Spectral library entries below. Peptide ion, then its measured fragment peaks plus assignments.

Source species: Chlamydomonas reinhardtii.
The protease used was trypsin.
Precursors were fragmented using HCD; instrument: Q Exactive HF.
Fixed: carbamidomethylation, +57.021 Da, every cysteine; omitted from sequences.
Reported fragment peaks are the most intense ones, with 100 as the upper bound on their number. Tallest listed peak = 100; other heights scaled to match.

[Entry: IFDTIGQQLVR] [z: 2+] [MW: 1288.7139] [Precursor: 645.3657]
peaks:
700.410 -> 100 [y(6)]
120.081 -> 85 [imm(F)]
233.165 -> 81 [a(2)]
1029.568 -> 65 [y(9)]
914.541 -> 33 [y(8)]
175.119 -> 30 [y(1)]
261.159 -> 29 [b(2)]
813.494 -> 29 [y(7)]
1176.635 -> 18 [y(10)]
159.077 -> 15
459.223 -> 15 [b(4)-18]
346.140 -> 14 [internal-FDT-18]
217.082 -> 13 [internal-DT]
376.186 -> 12 [b(3)]
364.150 -> 11 [internal-FDT]
643.392 -> 11 [y(5)]
263.102 -> 10 [internal-FD]
477.234 -> 10 [b(4)]
515.329 -> 10 [y(4)]
1056.604 -> 9
274.187 -> 8 [y(2)]
187.144 -> 8 [internal-TI-28]
104.053 -> 8
1011.556 -> 7 [y(9)-18]
387.271 -> 7 [y(3)]
187.071 -> 6
602.327 -> 6
312.155 -> 6 [internal-DTI-18]
876.476 -> 6
129.102 -> 6
136.076 -> 6
215.139 -> 6 [internal-TI]
1178.602 -> 6
314.146 -> 5 [internal-GQQ]
110.072 -> 5
431.232 -> 5
1290.715 -> 5
191.084 -> 5
159.092 -> 4
177.102 -> 4
244.093 -> 4
235.122 -> 4
147.101 -> 4
197.129 -> 4 [internal-TI-18]
169.133 -> 4
999.579 -> 4
221.129 -> 3
114.397 -> 3
683.380 -> 3 [y(6)-17]
427.229 -> 3 [internal-IGQQ]
146.063 -> 3
201.069 -> 3
183.149 -> 3
1013.542 -> 3
249.123 -> 3
634.318 -> 3
101.071 -> 3 [imm(Q)]
815.493 -> 3
284.161 -> 3
205.098 -> 3
199.180 -> 3
186.088 -> 3 [internal-GQ]
1060.588 -> 3
449.240 -> 3 [a(4)]
215.085 -> 3
286.122 -> 3
143.082 -> 3
597.333 -> 2
147.113 -> 2
199.071 -> 2 [internal-DT-18]
302.150 -> 2
498.304 -> 2 [y(4)-17]
158.092 -> 2 [y(1)-17]
747.400 -> 2
775.426 -> 2
141.066 -> 2
189.087 -> 2 [internal-DT-28]
330.166 -> 2 [internal-DTI]
169.097 -> 2
240.098 -> 2
219.113 -> 2
1159.607 -> 2 [y(10)-17]
1193.646 -> 2
636.856 -> 2 [p-17^2]
131.070 -> 2
1158.624 -> 2 [y(10)-18]
114.508 -> 2
329.221 -> 2
818.436 -> 2
272.106 -> 2
173.129 -> 2
389.179 -> 2
191.117 -> 2
227.176 -> 2
102.055 -> 2
700.887 -> 2
217.100 -> 2
301.226 -> 2
544.317 -> 2
989.563 -> 2
Reliability: 99%

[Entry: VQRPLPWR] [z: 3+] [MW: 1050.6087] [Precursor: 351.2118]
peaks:
272.172 -> 100
175.119 -> 99 [y(1)]
269.106 -> 42
458.251 -> 38 [y(3)]
476.777 -> 31 [y(7)^2]
159.092 -> 30 [imm(W)]
147.101 -> 25
130.065 -> 20
668.386 -> 20 [y(5)]
185.165 -> 20
227.103 -> 19
283.692 -> 18
120.081 -> 15
468.260 -> 15 [y(7)-17^2]
244.166 -> 14
268.140 -> 14
413.181 -> 13
158.092 -> 12 [y(1)-17]
260.197 -> 12
110.072 -> 11
495.201 -> 11
187.108 -> 11
252.080 -> 10
255.145 -> 10
488.308 -> 10
371.240 -> 10
147.113 -> 10
361.198 -> 9 [y(2)]
112.087 -> 9 [imm(R-17)]
129.102 -> 9
183.149 -> 9
412.747 -> 9 [y(6)^2]
467.307 -> 8
140.082 -> 8
385.185 -> 8
495.303 -> 8 [internal-QRPL]
517.270 -> 8
115.087 -> 8
136.590 -> 8
384.235 -> 8 [b(3)]
486.339 -> 8
601.391 -> 7
441.223 -> 7 [y(3)-17]
681.280 -> 7
460.263 -> 7
410.215 -> 7
327.146 -> 6
467.771 -> 6
229.628 -> 6 [y(3)^2]
184.112 -> 6
199.108 -> 6
149.081 -> 6
157.109 -> 6 [y(1)-18]
166.061 -> 5
254.161 -> 5
157.134 -> 5
116.071 -> 5
129.055 -> 5
288.203 -> 5
404.192 -> 5
130.086 -> 5
653.290 -> 5
278.186 -> 5
299.150 -> 4
113.060 -> 4
272.201 -> 4
213.158 -> 4
566.376 -> 4
450.280 -> 4
201.124 -> 4
557.319 -> 4
171.065 -> 4
279.144 -> 4
242.185 -> 4
195.113 -> 4
436.294 -> 4
682.295 -> 4
359.265 -> 4
241.111 -> 4
339.242 -> 4
192.622 -> 4 [b(3)^2]
104.053 -> 4
117.102 -> 4
637.290 -> 4
196.112 -> 4
471.302 -> 4
136.076 -> 4
211.144 -> 4
395.171 -> 3
228.133 -> 3 [b(2)]
229.120 -> 3
342.202 -> 3
187.086 -> 3
285.166 -> 3
219.148 -> 3
127.086 -> 3
500.251 -> 3
605.326 -> 3
101.061 -> 3
284.141 -> 3
Reliability: 99%